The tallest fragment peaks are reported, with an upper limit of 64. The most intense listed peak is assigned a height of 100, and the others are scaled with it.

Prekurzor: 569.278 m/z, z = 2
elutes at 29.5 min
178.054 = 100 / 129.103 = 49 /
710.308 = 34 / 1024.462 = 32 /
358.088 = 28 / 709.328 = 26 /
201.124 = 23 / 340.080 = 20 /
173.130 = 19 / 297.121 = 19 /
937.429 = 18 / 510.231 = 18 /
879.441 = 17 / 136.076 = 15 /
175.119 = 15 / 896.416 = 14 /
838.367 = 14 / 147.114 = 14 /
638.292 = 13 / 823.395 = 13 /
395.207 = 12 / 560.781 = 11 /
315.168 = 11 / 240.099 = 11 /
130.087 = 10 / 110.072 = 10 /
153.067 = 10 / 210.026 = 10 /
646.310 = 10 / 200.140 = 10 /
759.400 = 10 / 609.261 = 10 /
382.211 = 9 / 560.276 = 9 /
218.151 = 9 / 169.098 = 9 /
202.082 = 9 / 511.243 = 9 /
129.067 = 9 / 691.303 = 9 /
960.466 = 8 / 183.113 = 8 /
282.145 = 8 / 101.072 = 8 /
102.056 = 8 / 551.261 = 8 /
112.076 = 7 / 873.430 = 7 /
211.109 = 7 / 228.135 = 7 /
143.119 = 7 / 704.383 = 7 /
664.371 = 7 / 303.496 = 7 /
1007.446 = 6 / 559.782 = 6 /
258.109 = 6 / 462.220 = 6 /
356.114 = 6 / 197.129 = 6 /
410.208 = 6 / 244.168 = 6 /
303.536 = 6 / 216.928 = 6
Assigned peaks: y1 147.114, y2 218.151, y4 462.220, y5 609.261, y6 710.308, y7 823.395, y8 937.429, y9 1024.462, b2 201.124, b3 315.168, y1-H2O 129.103, y1-NH3 130.087, y2-H2O 200.140, y6-CH4SO 646.310, y8-CH4SO 873.430, y9-CH4SO 960.466, y9-NH3 1007.446, b2-H2O 183.113, a2 173.130, precursor-H2O++ 560.276, imm E 102.056, precursor-H2O++ 13C 560.781
Best candidate: ISNLTM(ox)EDAK (99%)
Chemical formula: C46H80N12O19S
Explained intensity: 38%
Bonds covered: 8 of 9
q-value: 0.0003
Measured neutral mass: 1136.541 Da
Order not shown by the fragments: E7-D8

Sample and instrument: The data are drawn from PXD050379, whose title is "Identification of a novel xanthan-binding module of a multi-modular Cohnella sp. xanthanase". Species of origin: Cohnella sp. The sample: strain: 56 VKM B-36720; genome: JAZDQE000000000; material: culture supernatant (secretome); extract: in-gel tryptic digest. Digestion protease: trypsin. For these measurements the instrument was Q Exactive HF and fragmentation was done by HCD.